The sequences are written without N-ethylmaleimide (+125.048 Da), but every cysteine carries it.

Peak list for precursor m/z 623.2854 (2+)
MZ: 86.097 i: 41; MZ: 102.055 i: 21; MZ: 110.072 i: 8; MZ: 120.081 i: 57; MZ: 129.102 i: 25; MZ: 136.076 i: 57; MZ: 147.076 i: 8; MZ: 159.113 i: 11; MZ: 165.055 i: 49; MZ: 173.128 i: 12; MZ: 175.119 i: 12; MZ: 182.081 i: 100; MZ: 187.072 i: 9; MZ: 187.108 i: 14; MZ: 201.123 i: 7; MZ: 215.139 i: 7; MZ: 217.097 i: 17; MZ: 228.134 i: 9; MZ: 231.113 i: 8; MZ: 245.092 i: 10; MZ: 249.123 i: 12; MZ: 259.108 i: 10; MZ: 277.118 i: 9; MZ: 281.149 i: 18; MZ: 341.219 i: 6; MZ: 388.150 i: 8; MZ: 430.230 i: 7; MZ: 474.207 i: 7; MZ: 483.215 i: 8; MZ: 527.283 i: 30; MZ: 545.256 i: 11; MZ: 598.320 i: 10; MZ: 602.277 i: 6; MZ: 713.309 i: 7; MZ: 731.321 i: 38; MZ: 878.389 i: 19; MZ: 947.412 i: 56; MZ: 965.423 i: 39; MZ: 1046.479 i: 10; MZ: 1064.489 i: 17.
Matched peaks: 182.081 y1 +Y; 281.149 y2 +V; 545.256 b5; 602.277 b6 +G; 731.321 b7 +E; 878.389 b8 +F; 965.423 b9 +S; 483.215 b9^2; 1064.489 b10 +V; 713.309 b7-18; 947.412 b9-18; 474.207 b9-18^2; 1046.479 b10-18; 159.113 int. SV-28; 187.072 int. DA; 187.108 int. SV; 249.123 int. EF-28; 259.108 int. EF-18; 277.118 int. EF; 102.055 E immonium; 120.081 F immonium; 136.076 Y immonium
Best match: KTDAEGEFSVY
Reliability: near certain, 99%
Other candidates: nothing close
Bonds covered: 6 of 10 | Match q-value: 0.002 | Protein's organism: Caenorhabditis elegans | Observed mass: 1244.556 Da

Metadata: The sample was prepared from Caenorhabditis elegans. The sample: material: whole worms; genotype: wild type; time: day 5 of adulthood; extract: diGly (K-ε-GG) peptide enrichment; treatment: vector RNAi (control). Protein digestion was performed with trypsin. Instrument used: Q Exactive HF. Fragmentation used: HCD.